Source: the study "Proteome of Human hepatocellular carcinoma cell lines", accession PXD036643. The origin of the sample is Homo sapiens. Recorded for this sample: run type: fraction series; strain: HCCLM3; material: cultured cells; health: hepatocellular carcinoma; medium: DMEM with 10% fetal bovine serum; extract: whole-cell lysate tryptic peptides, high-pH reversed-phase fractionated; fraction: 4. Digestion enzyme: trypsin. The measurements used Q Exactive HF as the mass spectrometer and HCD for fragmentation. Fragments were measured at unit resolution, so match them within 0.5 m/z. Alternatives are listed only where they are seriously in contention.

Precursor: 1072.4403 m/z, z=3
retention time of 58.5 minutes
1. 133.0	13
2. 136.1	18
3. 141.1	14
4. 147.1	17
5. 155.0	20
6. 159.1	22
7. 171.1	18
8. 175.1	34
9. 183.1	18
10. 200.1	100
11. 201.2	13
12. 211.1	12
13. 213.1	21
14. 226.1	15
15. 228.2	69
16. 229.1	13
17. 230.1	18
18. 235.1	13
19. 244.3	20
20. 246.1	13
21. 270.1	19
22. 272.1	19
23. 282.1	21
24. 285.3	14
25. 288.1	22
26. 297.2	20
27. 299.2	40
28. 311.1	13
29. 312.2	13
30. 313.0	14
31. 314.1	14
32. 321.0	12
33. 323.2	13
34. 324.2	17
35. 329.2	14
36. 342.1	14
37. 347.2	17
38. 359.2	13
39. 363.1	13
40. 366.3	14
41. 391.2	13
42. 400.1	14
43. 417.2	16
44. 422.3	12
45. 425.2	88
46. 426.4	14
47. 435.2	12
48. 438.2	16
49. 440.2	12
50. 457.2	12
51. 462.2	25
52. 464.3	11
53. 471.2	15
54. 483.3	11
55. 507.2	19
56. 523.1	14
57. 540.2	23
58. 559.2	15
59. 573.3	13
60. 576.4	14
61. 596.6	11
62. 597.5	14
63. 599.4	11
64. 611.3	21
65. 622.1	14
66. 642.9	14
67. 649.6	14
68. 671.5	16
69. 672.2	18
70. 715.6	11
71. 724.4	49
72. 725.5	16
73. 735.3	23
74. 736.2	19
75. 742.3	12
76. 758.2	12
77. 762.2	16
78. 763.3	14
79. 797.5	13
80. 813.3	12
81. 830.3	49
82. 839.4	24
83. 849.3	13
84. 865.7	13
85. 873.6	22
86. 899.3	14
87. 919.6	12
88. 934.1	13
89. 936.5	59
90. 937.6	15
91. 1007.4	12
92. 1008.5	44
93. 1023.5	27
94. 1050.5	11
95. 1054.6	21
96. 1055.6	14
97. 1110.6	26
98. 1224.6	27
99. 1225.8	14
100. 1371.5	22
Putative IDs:
  NIAYNC[Carbamidomethyl]C[Carbamidomethyl]WDQC[Carbamidomethyl]QAC[Carbamidomethyl]FNSSPDLADHIR | high
Modifications: carbamidomethylation on C6, carbamidomethylation on C7, carbamidomethylation on C11 and carbamidomethylation on C14; Chemical formula: C133H195N41O45S4; Precursor error: -3.8 ppm; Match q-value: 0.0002; Protein match: Zinc finger protein AEBP2 (AEBP2, Q6ZN18); Location: 258-283; Protein's organism: Homo sapiens; Observed mass: 3214.299 Da
Identified fragments:
ion	m/z
imm(Y)	136.1
imm(W)	159.1
y1	175.1
a2	200.1
b2-17	211.1
y3^2	213.1
b2	228.2
b3-17	282.1
y2	288.1
b3	299.2
y3	425.2
b4	462.2
y4	540.2
b5-17	559.2
y5	611.3
y6	724.4
y6 M+1	725.5
y7	839.4
y8	936.5
y8 M+1	937.6
y9	1023.5
y10	1110.6
y11	1224.6
y12	1371.5